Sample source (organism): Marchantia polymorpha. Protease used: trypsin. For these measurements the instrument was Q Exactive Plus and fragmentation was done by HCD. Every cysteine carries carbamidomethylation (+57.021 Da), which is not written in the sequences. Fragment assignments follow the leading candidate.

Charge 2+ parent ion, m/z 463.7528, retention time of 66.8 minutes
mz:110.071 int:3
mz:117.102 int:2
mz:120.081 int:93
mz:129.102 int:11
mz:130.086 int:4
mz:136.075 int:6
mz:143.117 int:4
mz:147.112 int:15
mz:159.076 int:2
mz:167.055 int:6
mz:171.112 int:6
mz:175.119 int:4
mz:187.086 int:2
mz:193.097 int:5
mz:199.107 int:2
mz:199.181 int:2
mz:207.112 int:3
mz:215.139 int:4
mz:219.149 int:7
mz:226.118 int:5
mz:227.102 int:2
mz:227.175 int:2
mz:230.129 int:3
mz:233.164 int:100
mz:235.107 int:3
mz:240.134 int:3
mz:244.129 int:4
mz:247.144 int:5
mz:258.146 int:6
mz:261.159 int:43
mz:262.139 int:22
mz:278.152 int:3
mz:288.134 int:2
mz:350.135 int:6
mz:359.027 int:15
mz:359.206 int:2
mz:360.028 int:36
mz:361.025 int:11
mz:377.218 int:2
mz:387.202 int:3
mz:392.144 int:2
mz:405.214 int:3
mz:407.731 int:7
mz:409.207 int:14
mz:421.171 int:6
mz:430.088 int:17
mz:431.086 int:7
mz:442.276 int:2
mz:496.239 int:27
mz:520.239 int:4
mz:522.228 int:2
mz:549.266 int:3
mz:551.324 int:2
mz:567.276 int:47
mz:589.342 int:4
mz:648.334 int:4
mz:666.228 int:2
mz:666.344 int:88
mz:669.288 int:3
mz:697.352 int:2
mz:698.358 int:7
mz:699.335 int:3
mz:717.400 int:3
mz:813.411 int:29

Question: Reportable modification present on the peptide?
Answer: No, none to report.

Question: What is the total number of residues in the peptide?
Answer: Number of residues: 8.

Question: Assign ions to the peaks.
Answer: 233.164 = a2, 120.081 = imm F, 666.344 = y6, 567.276 = y5, 261.159 = b2, 813.411 = y7, 496.239 = y4, 262.139 = y2, 147.112 = y1, 409.207 = y3, 129.102 = y1-18, 219.149 = int FV-28, 171.112 = int VA, 350.135 = int SFD, 421.171 = int ASFD, 258.146 = int VAS, 247.144 = int FV, 143.117 = int VA-28, 130.086 = y1-17, 648.334 = y6-18, 244.129 = y2-18, 207.112 = int SF-28, 240.134 = int VAS-18, 235.107 = int SF, 549.266 = y5-18, 405.214 = int FVAS, 159.076 = int AS

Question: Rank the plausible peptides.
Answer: LFVASFDK (confidence 0.99)

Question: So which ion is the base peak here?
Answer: The peak at m/z 233.164 is a2: the first 2 residues (LF), charge 1+, minus CO.

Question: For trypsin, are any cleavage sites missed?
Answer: None present.

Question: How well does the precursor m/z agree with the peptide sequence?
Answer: +0.1 ppm, based on a calculated m/z of 463.7527.